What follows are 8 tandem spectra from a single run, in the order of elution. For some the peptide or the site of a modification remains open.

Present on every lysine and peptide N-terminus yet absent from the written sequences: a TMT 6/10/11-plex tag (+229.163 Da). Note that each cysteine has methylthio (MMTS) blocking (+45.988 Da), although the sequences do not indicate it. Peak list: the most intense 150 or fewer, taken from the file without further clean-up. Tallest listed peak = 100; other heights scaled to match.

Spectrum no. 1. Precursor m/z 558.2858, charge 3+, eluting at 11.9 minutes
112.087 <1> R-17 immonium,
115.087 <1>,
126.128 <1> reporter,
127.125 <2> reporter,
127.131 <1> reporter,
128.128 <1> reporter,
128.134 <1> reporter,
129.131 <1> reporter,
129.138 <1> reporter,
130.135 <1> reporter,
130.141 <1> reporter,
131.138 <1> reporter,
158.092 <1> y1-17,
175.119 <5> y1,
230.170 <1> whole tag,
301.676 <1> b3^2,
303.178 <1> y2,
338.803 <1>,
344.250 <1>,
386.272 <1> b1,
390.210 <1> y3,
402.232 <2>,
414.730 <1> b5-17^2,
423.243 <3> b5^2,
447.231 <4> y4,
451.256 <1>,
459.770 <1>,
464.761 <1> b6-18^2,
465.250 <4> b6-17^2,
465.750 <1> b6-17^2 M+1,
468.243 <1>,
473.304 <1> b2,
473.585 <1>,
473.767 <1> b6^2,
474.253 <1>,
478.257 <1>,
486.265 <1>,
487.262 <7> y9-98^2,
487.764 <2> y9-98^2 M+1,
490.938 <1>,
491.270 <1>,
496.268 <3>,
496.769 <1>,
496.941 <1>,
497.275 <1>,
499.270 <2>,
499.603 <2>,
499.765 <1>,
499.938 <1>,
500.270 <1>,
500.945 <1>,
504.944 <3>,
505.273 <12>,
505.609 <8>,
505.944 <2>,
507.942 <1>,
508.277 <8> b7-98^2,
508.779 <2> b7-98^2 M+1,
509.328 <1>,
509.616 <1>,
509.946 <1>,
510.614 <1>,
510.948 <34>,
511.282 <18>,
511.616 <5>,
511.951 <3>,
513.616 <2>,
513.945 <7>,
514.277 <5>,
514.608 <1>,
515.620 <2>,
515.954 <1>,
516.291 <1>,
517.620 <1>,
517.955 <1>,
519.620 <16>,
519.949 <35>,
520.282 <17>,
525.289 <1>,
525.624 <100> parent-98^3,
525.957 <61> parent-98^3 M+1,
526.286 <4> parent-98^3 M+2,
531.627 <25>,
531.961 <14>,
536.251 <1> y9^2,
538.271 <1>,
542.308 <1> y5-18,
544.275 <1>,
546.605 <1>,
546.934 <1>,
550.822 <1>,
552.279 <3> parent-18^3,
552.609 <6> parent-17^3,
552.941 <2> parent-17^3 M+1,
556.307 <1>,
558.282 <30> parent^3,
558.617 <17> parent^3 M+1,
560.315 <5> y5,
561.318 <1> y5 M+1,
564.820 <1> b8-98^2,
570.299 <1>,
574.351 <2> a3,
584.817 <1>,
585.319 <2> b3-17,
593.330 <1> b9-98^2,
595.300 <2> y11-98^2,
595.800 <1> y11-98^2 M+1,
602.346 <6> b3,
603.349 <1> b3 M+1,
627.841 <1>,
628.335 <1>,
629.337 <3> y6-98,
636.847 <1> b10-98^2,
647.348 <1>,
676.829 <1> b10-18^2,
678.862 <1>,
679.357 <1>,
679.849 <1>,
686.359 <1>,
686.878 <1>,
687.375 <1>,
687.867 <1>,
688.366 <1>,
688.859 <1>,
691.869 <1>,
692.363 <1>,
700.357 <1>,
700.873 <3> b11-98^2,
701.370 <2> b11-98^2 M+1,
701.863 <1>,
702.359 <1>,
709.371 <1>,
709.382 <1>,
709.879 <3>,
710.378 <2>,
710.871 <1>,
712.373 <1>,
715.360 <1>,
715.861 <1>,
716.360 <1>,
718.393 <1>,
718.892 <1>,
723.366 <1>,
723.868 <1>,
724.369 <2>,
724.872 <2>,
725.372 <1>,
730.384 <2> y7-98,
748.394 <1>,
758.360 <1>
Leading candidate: RSESRTS(+79.97)LGSQR
P(correct): 45%
Other possibilities: RSESRT(+79.97)SLGSQR (40%)
Same sequence; the site is what is uncertain.

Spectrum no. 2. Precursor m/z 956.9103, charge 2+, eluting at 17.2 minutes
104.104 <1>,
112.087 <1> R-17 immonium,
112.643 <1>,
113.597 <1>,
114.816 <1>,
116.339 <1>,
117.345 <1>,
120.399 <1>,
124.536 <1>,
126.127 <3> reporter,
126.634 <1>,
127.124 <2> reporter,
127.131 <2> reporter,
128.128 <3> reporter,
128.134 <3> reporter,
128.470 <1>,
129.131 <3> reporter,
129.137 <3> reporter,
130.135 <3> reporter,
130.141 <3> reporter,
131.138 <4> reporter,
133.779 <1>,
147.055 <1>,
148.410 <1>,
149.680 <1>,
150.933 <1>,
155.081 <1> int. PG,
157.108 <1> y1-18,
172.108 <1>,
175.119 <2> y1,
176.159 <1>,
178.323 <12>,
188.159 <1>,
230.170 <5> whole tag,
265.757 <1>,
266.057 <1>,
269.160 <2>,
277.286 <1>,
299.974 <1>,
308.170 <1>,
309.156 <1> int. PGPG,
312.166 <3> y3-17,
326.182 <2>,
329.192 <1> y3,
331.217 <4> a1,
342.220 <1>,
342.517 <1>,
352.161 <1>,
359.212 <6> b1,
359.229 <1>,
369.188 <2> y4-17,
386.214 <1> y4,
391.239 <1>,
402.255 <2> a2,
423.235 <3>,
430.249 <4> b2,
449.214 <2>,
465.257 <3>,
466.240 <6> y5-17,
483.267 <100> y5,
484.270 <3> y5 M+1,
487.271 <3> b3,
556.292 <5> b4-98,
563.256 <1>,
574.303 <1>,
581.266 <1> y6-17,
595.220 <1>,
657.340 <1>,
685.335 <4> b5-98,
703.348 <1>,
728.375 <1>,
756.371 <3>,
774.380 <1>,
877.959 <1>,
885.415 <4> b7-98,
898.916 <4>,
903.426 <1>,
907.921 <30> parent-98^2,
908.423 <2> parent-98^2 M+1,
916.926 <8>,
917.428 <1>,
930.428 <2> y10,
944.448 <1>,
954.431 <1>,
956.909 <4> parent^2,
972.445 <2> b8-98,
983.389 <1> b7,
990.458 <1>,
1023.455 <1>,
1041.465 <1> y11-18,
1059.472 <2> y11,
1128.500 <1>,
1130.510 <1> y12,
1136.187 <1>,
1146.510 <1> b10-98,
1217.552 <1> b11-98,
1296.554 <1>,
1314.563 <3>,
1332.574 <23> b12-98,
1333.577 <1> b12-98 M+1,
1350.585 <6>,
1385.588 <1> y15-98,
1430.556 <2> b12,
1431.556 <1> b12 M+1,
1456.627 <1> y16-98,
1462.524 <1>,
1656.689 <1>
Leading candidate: EAGS(+79.97)EAESSSADPGPGR
P(correct): 60%
Other possibilities: EAGSEAES(+79.97)SSADPGPGR (20%); EAGSEAESS(+79.97)SADPGPGR (10%)
Same sequence; the site is what is uncertain.

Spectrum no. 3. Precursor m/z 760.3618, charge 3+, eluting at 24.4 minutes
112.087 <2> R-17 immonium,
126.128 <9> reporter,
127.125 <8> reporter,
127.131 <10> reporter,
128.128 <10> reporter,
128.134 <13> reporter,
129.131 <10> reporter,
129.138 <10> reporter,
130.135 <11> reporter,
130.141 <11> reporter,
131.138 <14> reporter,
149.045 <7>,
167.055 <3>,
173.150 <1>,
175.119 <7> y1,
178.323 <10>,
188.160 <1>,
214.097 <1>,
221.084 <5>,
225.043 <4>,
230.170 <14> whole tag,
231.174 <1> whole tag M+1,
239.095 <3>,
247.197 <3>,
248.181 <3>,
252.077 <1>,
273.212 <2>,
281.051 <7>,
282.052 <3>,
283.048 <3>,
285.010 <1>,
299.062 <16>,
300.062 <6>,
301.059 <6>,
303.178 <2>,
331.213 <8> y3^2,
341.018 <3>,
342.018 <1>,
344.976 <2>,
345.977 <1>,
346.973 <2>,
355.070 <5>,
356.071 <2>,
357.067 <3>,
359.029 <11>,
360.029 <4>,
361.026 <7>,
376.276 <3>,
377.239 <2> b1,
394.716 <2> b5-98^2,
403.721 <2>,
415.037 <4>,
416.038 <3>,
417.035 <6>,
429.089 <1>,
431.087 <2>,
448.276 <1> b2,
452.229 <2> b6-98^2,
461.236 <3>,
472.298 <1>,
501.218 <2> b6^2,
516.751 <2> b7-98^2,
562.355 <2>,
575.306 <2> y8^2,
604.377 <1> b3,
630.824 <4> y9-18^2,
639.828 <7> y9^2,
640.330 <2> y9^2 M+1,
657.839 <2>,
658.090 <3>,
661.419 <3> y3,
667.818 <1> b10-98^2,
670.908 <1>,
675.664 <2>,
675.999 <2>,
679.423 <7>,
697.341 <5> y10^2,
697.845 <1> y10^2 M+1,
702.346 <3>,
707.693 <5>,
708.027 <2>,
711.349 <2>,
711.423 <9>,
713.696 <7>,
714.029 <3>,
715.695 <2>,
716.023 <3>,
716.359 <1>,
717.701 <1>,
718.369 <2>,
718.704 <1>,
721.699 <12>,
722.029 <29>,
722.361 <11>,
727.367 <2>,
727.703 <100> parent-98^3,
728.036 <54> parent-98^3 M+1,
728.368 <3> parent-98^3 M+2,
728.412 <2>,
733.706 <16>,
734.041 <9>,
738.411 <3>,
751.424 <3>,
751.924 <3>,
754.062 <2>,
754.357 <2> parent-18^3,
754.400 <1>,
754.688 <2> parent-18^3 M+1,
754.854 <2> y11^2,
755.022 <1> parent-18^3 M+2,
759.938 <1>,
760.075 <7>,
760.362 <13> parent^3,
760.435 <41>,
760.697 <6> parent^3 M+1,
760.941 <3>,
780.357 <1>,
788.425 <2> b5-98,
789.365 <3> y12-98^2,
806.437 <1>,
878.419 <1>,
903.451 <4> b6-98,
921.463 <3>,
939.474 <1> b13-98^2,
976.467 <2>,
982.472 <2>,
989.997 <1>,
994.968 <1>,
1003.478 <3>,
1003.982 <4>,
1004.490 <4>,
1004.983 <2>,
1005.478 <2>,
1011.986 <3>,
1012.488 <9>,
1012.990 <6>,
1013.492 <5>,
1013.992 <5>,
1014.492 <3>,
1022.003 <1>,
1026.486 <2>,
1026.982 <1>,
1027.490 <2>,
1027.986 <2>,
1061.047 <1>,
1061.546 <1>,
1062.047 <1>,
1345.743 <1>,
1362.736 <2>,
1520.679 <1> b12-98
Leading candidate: FARS(+79.97)DDEQSSADKER
P(correct): 99%
Other possibilities: none
Modified residues: phosphorylation on S4 | Bond coverage: 9 of 14 | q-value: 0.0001

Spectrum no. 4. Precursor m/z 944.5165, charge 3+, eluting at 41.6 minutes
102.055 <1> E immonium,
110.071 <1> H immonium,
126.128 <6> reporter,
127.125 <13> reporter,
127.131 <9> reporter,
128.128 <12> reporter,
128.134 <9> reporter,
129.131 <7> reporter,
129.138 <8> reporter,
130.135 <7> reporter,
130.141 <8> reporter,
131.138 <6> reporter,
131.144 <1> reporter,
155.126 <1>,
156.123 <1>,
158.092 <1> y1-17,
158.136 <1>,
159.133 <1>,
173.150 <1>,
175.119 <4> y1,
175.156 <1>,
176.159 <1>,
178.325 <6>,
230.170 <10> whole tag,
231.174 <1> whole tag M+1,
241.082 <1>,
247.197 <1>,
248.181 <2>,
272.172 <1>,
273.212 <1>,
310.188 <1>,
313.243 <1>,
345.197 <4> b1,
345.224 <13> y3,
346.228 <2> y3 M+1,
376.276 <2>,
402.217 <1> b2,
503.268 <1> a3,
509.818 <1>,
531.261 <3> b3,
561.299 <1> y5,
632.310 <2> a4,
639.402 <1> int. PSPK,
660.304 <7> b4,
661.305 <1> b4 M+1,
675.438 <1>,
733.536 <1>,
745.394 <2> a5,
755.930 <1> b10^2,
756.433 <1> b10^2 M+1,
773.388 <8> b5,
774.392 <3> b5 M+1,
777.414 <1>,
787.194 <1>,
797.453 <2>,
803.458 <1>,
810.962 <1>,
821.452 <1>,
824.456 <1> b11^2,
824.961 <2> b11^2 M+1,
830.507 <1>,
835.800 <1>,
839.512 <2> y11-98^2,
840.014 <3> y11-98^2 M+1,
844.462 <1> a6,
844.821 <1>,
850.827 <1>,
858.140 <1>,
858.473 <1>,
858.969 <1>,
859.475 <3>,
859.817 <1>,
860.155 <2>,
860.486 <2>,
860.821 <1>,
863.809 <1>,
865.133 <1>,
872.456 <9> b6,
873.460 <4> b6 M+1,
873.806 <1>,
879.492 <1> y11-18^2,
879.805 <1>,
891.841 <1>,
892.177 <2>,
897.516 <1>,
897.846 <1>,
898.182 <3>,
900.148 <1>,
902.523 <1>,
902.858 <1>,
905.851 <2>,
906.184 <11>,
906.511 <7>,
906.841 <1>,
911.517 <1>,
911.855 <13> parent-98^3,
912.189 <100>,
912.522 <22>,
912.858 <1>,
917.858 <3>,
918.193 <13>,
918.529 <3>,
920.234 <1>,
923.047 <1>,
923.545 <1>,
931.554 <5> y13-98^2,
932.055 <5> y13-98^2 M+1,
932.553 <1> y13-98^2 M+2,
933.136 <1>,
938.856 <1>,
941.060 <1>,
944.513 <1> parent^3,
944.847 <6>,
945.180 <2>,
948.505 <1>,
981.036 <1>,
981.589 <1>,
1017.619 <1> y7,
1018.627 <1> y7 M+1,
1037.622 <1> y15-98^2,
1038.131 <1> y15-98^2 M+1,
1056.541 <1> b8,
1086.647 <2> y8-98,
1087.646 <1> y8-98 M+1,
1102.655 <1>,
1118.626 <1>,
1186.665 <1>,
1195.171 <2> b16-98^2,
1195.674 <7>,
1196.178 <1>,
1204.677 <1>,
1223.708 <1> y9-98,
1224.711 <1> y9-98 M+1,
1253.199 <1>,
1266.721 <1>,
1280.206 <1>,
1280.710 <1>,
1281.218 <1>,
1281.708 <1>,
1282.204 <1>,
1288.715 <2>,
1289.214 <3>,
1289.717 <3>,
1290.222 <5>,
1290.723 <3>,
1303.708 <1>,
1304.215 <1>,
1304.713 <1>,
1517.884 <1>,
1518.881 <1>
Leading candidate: DGEEIVPSPKHS(+79.97)VKTDGLR
P(correct): 60%
Other possibilities: DGEEIVPSPKHSVKT(+79.97)DGLR (40%)
Same sequence; the site is what is uncertain.

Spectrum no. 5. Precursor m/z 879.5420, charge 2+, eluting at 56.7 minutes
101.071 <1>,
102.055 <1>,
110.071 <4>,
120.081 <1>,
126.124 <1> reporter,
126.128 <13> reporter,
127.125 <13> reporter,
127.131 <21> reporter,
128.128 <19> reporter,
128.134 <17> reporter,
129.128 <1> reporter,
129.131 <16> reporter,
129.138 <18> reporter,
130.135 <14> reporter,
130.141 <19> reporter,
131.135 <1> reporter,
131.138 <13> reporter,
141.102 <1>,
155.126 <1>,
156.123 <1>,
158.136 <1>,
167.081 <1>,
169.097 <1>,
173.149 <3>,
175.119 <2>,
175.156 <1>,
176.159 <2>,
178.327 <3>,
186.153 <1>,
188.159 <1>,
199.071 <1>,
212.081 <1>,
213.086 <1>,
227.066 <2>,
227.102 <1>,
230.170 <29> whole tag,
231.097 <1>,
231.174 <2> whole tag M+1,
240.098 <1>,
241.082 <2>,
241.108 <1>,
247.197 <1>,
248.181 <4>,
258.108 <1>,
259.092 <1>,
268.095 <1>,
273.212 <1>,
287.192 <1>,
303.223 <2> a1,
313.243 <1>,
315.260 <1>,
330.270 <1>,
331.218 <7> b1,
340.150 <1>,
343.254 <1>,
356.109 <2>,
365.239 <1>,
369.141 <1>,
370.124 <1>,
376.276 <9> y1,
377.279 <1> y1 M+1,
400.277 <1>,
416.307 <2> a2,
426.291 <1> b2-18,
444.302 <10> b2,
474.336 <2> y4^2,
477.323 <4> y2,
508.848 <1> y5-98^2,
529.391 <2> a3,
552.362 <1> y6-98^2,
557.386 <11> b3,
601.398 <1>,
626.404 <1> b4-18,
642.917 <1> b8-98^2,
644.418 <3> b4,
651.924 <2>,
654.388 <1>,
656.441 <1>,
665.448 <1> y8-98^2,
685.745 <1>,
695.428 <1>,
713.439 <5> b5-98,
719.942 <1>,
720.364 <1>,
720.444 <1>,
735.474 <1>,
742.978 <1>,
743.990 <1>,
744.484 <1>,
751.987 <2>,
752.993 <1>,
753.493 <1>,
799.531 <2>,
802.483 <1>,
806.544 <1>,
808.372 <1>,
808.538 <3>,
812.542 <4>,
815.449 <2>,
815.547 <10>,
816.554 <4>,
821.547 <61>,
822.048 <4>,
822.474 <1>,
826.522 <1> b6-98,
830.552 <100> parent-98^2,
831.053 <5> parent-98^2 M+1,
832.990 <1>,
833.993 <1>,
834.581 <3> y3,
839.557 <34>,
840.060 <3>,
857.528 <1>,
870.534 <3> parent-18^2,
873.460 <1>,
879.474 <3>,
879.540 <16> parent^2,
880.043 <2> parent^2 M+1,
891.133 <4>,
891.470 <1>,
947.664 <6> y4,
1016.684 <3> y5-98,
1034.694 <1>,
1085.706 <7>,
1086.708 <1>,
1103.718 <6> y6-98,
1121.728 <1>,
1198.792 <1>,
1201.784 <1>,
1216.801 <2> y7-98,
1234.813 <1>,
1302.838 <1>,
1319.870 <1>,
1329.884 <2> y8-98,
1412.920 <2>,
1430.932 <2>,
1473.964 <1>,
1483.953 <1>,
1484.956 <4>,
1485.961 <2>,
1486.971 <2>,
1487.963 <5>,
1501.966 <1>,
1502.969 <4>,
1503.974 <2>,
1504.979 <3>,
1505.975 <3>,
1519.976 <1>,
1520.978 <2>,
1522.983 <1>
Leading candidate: TLLSS(+79.97)LKTK
P(correct): 98%
Other possibilities: none
Modified residues: phosphorylation on S5 | Bond coverage: 8 of 8

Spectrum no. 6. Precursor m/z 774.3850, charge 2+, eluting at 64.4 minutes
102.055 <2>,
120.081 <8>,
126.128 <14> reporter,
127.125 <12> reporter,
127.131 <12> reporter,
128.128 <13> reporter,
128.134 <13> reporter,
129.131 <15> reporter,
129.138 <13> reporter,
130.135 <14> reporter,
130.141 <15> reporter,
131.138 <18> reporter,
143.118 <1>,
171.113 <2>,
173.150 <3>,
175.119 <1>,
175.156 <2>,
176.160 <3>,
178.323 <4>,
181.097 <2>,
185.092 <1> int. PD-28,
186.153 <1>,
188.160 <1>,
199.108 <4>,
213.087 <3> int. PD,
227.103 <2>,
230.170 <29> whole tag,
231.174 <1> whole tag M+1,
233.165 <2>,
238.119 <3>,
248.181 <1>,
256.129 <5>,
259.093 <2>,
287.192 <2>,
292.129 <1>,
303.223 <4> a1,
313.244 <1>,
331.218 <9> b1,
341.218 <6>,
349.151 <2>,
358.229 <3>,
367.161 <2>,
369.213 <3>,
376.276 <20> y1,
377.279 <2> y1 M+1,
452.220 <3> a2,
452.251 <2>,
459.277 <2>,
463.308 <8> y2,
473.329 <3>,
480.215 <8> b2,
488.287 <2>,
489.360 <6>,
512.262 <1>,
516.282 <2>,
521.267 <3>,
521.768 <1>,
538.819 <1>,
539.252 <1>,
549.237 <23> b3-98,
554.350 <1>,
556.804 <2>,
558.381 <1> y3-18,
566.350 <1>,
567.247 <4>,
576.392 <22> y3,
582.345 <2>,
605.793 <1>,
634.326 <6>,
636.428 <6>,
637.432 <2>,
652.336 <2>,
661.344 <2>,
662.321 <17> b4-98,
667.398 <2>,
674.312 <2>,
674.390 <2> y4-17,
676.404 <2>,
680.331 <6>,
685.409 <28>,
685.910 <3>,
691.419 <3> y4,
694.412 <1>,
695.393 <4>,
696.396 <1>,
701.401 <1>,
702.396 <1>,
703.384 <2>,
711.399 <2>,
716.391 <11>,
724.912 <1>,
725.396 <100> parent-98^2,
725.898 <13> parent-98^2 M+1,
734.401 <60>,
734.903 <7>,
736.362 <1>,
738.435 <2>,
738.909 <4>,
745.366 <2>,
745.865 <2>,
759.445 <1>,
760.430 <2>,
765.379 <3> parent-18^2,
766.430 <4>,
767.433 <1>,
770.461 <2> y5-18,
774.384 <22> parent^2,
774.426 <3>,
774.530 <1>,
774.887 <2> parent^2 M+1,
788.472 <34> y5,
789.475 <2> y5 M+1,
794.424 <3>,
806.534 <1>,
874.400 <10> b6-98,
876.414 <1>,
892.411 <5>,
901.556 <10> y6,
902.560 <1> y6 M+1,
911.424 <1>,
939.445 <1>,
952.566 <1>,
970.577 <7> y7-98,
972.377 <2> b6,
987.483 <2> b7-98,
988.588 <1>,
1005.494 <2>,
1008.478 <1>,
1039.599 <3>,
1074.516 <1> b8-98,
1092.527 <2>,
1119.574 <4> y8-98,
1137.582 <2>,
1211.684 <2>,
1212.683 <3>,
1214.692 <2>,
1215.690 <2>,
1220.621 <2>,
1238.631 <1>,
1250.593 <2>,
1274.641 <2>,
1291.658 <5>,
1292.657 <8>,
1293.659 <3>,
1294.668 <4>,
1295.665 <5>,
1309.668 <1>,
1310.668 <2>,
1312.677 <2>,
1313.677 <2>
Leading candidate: TCS(+79.97)LPDLSK
P(correct): 99%
Other possibilities: none
Modified residues: phosphorylation on S3 | Bond coverage: 8 of 8

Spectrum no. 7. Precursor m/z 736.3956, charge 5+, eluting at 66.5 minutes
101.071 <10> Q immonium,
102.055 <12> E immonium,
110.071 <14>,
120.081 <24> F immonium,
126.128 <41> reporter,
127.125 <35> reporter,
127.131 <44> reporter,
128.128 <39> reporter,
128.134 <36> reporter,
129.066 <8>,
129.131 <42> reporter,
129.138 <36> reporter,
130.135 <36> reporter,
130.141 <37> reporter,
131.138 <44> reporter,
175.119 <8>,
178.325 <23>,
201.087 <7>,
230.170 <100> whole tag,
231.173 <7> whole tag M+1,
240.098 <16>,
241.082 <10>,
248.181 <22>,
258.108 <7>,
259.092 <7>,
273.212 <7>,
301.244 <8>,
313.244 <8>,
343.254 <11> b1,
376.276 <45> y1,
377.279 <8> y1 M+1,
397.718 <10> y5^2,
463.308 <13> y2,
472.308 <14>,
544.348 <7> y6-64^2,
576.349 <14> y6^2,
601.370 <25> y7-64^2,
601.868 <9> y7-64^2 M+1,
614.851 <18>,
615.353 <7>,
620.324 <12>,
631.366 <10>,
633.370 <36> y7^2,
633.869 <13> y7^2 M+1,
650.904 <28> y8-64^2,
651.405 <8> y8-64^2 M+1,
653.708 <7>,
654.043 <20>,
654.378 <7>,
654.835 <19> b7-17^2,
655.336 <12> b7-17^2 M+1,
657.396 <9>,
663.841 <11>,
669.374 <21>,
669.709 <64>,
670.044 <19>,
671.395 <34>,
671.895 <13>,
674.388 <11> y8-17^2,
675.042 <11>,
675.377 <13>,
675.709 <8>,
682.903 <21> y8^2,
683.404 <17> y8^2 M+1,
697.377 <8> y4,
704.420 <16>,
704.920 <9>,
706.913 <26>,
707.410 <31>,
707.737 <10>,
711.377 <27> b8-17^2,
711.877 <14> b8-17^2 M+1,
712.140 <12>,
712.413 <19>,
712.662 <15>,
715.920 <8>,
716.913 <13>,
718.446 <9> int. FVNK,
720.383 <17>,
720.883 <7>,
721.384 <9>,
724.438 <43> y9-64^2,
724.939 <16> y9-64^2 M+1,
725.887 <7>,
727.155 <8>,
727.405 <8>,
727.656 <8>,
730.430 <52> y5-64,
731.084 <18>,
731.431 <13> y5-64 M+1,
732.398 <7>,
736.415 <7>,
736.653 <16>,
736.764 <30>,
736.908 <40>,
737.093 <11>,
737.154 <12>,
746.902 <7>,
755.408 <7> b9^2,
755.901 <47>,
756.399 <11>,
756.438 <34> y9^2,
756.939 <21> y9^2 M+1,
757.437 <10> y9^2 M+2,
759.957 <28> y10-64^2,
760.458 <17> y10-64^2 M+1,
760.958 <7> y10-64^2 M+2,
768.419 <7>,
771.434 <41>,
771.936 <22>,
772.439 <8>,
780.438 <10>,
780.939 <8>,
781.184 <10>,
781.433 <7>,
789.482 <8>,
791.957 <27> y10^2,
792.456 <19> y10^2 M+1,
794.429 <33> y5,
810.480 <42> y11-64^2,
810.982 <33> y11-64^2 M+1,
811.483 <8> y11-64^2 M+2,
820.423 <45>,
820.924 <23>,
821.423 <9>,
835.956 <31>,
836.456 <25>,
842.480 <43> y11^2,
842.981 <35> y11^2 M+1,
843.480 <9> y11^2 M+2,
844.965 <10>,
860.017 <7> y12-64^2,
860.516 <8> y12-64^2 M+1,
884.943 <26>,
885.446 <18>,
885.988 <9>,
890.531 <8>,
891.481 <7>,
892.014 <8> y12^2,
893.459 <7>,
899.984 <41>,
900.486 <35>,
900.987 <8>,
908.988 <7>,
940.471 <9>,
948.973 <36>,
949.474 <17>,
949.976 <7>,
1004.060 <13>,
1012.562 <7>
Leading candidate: LSQDKQS(+79.97)LAEEQVTAFVNKPSM(+15.99)SK
P(correct): 70%
Other possibilities: LS(+79.97)QDKQSLAEEQVTAFVNKPSM(+15.99)SK (30%)
Same sequence; the site is what is uncertain.

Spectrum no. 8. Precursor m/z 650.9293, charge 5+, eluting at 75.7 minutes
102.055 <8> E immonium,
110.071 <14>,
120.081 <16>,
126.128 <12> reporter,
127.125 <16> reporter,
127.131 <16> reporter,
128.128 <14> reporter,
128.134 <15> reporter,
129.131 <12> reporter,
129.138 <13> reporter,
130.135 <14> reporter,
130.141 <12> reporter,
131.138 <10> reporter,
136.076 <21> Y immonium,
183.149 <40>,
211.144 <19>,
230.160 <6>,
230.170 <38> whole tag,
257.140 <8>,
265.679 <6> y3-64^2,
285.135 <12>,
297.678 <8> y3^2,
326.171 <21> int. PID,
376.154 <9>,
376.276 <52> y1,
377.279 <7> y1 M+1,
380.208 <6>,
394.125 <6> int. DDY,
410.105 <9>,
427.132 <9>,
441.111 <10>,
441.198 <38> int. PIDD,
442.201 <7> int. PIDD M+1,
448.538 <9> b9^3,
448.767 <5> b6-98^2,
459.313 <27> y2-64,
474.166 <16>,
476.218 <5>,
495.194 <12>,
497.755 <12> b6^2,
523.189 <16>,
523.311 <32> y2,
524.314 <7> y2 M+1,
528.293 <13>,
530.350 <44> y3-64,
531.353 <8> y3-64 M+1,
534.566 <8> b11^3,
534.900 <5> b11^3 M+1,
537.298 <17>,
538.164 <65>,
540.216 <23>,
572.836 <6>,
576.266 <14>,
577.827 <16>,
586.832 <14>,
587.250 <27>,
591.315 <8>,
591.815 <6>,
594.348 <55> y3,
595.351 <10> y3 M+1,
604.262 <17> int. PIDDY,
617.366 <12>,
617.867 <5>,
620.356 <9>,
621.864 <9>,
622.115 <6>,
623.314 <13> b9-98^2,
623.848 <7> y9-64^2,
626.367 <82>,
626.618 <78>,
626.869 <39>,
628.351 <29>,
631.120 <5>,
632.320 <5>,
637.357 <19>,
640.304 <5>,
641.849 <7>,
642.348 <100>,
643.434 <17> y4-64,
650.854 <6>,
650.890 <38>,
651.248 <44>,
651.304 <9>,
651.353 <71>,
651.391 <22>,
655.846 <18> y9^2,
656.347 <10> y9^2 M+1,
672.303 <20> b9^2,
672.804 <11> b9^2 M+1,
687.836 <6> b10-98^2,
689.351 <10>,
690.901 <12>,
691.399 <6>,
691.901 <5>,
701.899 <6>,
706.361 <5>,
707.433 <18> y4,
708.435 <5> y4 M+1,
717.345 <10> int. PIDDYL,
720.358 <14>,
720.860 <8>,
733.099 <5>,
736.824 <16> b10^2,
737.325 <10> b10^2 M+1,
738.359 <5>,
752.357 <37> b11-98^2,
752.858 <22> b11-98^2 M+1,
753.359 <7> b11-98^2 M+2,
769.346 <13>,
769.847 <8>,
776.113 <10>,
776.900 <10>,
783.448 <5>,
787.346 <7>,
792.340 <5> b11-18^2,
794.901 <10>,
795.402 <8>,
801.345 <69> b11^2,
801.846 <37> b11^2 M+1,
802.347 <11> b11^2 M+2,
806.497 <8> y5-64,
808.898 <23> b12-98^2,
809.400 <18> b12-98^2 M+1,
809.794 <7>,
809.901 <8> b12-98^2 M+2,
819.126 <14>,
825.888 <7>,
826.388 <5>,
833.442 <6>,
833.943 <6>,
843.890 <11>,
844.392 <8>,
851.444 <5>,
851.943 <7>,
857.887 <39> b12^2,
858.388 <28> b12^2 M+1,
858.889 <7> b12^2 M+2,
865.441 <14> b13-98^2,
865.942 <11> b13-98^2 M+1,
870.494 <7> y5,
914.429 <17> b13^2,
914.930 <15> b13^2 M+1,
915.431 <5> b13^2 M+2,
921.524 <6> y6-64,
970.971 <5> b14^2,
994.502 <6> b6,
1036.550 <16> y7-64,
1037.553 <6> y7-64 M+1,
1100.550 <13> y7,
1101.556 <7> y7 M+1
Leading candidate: RRS(+79.97)LGDM(+15.99)SDEELLLPIDDYLAM(+15.99)K
P(correct): 98%
Other possibilities: none
Modified residues: phosphorylation on S3, oxidation on M7 and oxidation on M22 | Bond coverage: 13 of 22 | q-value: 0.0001

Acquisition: Source species: Mus musculus. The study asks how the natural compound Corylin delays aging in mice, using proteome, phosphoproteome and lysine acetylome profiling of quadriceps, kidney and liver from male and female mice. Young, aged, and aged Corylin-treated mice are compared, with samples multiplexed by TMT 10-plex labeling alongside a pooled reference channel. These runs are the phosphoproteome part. The sample: strain: C57BL/6J; material: quadriceps muscle; extract: TiO2 phosphopeptide enrichment (acetyl-lysine flow-through); sex: male; mixed groups: young, aged, aged + Corylin, pooled reference. The proteins had been digested by trypsin. MS instrument: Orbitrap Fusion Lumos.